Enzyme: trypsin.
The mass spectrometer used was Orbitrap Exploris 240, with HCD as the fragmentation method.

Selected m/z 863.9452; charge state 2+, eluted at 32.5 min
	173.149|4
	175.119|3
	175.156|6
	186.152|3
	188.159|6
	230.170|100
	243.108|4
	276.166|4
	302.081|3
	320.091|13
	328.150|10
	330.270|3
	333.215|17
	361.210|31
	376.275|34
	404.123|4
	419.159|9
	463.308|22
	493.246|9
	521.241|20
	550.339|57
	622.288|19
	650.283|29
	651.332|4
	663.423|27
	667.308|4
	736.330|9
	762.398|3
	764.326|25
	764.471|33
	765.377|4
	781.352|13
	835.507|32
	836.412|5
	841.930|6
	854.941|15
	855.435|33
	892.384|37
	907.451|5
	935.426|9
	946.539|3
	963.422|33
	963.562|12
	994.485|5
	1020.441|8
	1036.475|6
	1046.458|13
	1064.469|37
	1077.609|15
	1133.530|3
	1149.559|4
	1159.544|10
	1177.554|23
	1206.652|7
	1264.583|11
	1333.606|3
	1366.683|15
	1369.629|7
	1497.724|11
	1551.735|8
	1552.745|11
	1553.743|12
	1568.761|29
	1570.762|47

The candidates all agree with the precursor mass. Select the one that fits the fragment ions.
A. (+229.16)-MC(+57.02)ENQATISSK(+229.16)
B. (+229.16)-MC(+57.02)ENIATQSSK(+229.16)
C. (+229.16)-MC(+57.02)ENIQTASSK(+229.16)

A, namely (+229.16)-MC(+57.02)ENQATISSK(+229.16).

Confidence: 99%
Fragment annotation: 376.28 -> y1; 463.31 -> y2; 550.34 -> y3; 663.42 -> y4; 764.47 -> y5; 835.51 -> y6; 963.56 -> y7; 1077.61 -> y8; 1206.65 -> y9; 1366.68 -> y10; 361.21 -> b1; 521.24 -> b2; 650.28 -> b3; 764.33 -> b4; 892.38 -> b5; 963.42 -> b6; 1064.47 -> b7; 1177.55 -> b8; 1264.58 -> b9; 946.54 -> y7-NH3; 1046.46 -> b7-H2O; 1159.54 -> b8-H2O; 1333.61 -> b10-H2O; 333.22 -> a1; 493.25 -> a2; 622.29 -> a3; 736.33 -> a4; 935.43 -> a6; 1036.48 -> a7; 1149.56 -> a8; 854.94 -> prec-H2O²⁺; 855.44 -> prec-NH3²⁺; 243.11 -> internal NQ; 404.12 -> internal C(+57.02)EN; 230.17 -> tag ion